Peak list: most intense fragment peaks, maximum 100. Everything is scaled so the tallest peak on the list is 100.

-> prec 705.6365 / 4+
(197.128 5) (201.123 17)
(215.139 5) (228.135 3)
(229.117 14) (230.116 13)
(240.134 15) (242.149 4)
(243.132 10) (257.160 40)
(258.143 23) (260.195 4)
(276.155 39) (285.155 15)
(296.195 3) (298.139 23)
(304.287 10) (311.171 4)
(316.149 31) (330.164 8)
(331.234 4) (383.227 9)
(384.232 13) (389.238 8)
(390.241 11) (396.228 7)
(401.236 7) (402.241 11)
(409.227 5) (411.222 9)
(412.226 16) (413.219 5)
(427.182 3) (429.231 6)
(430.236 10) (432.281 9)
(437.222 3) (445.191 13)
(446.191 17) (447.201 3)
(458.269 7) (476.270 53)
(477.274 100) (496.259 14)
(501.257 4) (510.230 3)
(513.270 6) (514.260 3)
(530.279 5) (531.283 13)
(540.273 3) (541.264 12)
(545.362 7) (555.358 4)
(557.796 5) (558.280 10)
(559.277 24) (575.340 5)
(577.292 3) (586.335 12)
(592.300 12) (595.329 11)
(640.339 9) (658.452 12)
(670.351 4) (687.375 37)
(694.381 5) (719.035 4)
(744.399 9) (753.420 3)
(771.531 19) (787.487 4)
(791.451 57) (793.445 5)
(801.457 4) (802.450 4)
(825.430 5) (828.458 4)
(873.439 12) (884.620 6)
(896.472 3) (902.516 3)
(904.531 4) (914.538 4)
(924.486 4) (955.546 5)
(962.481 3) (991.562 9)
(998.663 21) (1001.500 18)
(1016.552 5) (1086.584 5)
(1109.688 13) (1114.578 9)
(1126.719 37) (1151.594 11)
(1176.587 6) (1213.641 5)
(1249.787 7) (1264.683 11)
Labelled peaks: 409.227 -> y3+ +PHR | 496.259 -> y4+ +S | 595.329 -> y5+ +V | 791.451 -> y7+ +PV | 396.228 -> y7++ | 904.531 -> y8+ +L | 991.562 -> y9+ +S | 1151.594 -> y10+ +C[+57.0215] | 1264.683 -> y11+ +L | 753.420 -> y13++ +QI | 458.269 -> b4+ | 586.335 -> b5+ +Q | 687.375 -> b6+ +T | 744.399 -> b7+ +G | 873.439 -> b8+ +E | 437.222 -> b8++ | 1001.500 -> b9+ +Q | 501.257 -> b9++ | 1114.578 -> b10+ +L | 557.796 -> b10++ | 1213.641 -> b11+ +V | 285.155 -> b5-NH3++ | 670.351 -> b6-NH3+ | 1086.584 -> a10+ | 296.195 -> PVV internal | 383.227 -> PVVS internal
Top hit: RTSLQTGEQLVTQILC[+57.0215]SLPVVSPHR
Confidence in the match: confident, 99%
Mods: carbamidomethylation on C16; Molecular formula: C121H207N37O38S; Calculated monoisotopic mass: 2818.5123 Da; Mass error: +1.6 ppm; Share of listed intensity explained: 25%; Bond coverage: 17 of 24; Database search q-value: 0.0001; Source protein: Putative eukaryotic initiation factor-2B, epsilon subunit (TGGT1_272640, S7WC97); Position in protein: 260-284; Precursor neutral mass: 2818.517 Da; Order not fixed by the main ion series: R1-L4, Q13-I14, P19-V20, P23-R25

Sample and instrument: Organism: Toxoplasma gondii GT1. The sample: material: tachyzoites. enzyme=trypsin. Instrument = Q Exactive.